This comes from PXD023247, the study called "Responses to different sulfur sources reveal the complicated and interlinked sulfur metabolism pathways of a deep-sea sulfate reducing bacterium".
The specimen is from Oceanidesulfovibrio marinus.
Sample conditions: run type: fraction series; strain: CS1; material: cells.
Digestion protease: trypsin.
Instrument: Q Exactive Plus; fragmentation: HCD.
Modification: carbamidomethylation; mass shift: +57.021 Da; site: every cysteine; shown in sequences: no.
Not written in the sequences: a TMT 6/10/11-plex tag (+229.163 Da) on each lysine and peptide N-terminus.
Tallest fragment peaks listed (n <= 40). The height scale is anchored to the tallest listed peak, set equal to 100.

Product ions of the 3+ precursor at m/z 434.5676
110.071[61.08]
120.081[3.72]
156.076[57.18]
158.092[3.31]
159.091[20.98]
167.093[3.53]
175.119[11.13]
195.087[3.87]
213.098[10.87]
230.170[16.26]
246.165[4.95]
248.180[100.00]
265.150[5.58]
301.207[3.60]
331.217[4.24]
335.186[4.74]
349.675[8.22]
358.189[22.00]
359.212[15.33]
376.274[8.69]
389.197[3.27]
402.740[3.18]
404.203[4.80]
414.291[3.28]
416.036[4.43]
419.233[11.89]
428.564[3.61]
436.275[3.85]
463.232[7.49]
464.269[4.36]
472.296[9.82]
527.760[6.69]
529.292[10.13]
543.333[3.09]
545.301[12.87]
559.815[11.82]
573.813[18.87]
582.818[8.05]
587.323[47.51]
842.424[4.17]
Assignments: 175.119 -> y1, 529.292 -> y4, 265.150 -> y4++, 358.189 -> y5++, 359.212 -> b1, 587.323 -> b3, 158.092 -> y1-NH3, 349.675 -> y5-NH3++, 331.217 -> a1, 428.564 -> precursor-H2O+++, 159.091 -> imm. W, 230.170 -> tag ion
Proposed peptides:
- EN(deam)LWAPWR (85%)
Molecular formula: C59[13C]4H89N14[15N]O15
Calculated mass: 1300.6767 Da
Mass error: +3.3 ppm
Explained intensity: 30%
Protein: HIT domain-containing protein (DQK91_06270, A0A6P1ZLS6)
Species: Oceanidesulfovibrio marinus
Neutral mass: 1300.681 Da
Stretches of unproven order: N2-L3, A5-W7